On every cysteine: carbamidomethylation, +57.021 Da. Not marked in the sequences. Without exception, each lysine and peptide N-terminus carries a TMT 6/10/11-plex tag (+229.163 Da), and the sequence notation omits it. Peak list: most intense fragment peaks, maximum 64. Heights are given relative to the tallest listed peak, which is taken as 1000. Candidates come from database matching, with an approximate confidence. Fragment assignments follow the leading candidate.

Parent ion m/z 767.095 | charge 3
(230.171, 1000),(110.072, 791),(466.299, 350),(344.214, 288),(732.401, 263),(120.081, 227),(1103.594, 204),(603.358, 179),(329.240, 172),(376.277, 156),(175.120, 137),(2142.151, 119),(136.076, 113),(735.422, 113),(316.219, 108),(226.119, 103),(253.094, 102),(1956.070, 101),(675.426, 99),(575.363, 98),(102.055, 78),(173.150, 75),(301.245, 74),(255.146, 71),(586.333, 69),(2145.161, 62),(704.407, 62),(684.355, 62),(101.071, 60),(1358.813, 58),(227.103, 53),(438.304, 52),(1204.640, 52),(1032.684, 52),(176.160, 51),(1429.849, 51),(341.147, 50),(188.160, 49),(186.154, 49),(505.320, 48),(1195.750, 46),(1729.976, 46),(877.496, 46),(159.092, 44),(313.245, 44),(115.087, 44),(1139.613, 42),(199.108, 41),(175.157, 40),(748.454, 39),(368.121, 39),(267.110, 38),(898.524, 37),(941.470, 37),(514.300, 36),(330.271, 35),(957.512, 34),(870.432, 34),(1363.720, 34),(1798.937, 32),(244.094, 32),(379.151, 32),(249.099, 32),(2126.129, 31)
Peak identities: 102.055 [immonium E], 136.076 [immonium Y], 159.092 [immonium W], 230.171 [cleaved tag], 316.219 [a1], 344.214 [b1], 376.277 [y1], 505.320 [y2], 675.426 [y4], 684.355 [b4], 870.432 [b5], 941.470 [b6], 1032.684 [y5], 1195.750 [y6], 1358.813 [y7], 1429.849 [y8], 1729.976 [y10], 1956.070 [y12]
Best candidate: NPENWAYYKGLEK, almost certain, 99%
Formula: C99[13C]12H166N21[15N]3O28
Calculated mass: 2298.2617 Da
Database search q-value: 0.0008
Protein match: N-alpha-acetyltransferase 15, NatA auxiliary subunit (NAA15, Q9BXJ9)
Position in protein: 254-266
Observed mass: 2298.263 Da

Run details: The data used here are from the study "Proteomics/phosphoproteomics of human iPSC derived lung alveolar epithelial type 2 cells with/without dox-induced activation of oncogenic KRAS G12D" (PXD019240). The sample under study is from Homo sapiens. Tryptic digestion, TMT 10-plex labelling of eight samples, pooling, basic reversed-phase HPLC into 12 fractions; each fraction analysed directly for proteome and after phosphopeptide enrichment; HCD on Q Exactive HF-X; MaxQuant/Andromeda peak lists. The sample: strain: iPSC line with NKX2-1 GFP and SFTPC tdTomato reporters; material: iPSC-derived alveolar epithelial type 2 cells; genotype: doxycycline-inducible KRAS G12D in AAVS1; extract: whole proteome; tmt mix: doxycycline vs vehicle. Enzyme: trypsin. Instrument of acquisition: Q Exactive HF-X. The peak lists were processed by MaxQuant, which moves fragments of known charge to their 1+ m/z.